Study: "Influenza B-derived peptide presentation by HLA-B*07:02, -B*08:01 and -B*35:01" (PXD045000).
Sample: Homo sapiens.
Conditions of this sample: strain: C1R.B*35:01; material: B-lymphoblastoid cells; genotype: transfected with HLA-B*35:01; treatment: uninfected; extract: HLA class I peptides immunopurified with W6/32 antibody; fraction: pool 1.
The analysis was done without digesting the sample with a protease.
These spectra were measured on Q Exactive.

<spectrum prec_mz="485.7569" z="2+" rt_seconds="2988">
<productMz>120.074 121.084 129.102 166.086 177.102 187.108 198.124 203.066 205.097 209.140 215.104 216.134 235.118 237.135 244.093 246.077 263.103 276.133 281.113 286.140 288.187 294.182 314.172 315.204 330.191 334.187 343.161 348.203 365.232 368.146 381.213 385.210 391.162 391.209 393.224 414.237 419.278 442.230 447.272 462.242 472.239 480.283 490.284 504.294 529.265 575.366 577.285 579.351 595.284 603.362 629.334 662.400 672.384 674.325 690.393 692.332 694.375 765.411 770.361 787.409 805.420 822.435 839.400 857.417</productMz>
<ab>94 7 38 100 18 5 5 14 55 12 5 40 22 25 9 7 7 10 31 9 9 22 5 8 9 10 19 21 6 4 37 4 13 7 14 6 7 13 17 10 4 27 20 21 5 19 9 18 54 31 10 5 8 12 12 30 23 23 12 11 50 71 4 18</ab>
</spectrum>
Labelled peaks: y(1) at 166.086, y(2) at 281.113, y(3) at 368.146, y(8) at 857.417, b(3) at 348.203, b(4) at 447.272, b(5) at 504.294, b(6) at 603.362, b(7) at 690.393, b(8) at 805.420, y(2)-H2O at 263.103, y(8)-H2O at 839.400, b(3)-H2O at 330.191, b(7)-H2O at 672.384, b(8)-H2O at 787.409, a(4) at 419.278, a(6) at 575.366, a(7) at 662.400, PHV internal at 334.187, PHVG internal at 391.209, HVGV internal at 393.224
Likeliest peptide: LPHVGVSDF
Confidence: 99%
Monoisotopic mass: 969.4920 Da
Precursor mass error: +7.5 ppm
Share of listed intensity explained: 33%
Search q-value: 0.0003
Protein match: DNA-directed RNA polymerase II subunit RPB2 (POLR2B, P30876)
Residues: 348-356
Organism: Homo sapiens